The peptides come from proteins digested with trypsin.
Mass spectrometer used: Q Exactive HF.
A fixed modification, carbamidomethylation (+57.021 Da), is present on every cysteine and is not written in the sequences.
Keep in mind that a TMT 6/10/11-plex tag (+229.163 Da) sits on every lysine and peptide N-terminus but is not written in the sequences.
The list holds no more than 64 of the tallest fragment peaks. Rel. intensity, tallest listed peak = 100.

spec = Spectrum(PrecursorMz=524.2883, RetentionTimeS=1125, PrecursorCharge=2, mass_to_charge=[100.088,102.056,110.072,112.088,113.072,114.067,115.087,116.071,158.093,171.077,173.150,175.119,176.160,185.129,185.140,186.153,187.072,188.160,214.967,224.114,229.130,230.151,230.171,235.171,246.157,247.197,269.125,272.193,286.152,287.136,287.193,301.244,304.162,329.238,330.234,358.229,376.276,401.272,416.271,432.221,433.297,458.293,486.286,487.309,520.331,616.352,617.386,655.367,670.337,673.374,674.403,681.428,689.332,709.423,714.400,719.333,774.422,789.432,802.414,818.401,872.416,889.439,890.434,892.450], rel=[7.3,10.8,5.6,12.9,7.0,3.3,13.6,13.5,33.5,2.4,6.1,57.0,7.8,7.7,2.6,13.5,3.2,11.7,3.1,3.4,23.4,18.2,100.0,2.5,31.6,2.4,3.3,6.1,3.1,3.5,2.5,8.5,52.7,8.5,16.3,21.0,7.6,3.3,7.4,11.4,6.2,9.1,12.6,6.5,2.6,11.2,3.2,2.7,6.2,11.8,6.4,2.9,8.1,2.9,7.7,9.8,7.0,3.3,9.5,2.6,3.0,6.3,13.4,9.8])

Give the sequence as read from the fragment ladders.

The precursor is at m/z 524.2883, its charge is 2+, and its neutral mass is 1046.562 Da.

y fragments, read from the C-terminus, starting with one water and one proton (19.018):
y1 175.119: +156.101 = R
y2 246.157: +71.038 = A
y ion 432.221: +186.064 = maybe W, or A + D, or E + G; order not shown
y ion 719.333: +287.112 = maybe T + W; order not shown
Delta (MH+ - last y): 328.24 = V with the terminal +229.16

From a start of one proton (1.007), the b ions read from the N-terminal end:
b1 329.238: +328.231 = V with the terminal +229.16
b2 416.271: +87.033 = S
b3 487.309: +71.038 = A
b4 616.352: +129.043 = E
b5 673.374: +57.022 = G
b6 802.414: +129.040 = E
From the last b ion to the whole peptide (MH+, less water): 227.14 = maybe A + R, or L/I + N, or Q + V; order not shown

Answer: the peptide is VSAEGEAR, with calculated mass 1046.556 Da.

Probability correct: 99%
Ions assigned: 102.056 = imm(E), 112.088 = imm(R-17), 158.093 = y1-17, 175.119 = y1, 229.130 = y2-17, 230.171 = whole tag, 246.157 = y2, 301.244 = a1, 329.238 = b1, 416.271 = b2, 432.221 = y4, 487.309 = b3, 616.352 = b4, 655.367 = b5-18, 673.374 = b5, 719.333 = y7, 774.422 = a6, 802.414 = b6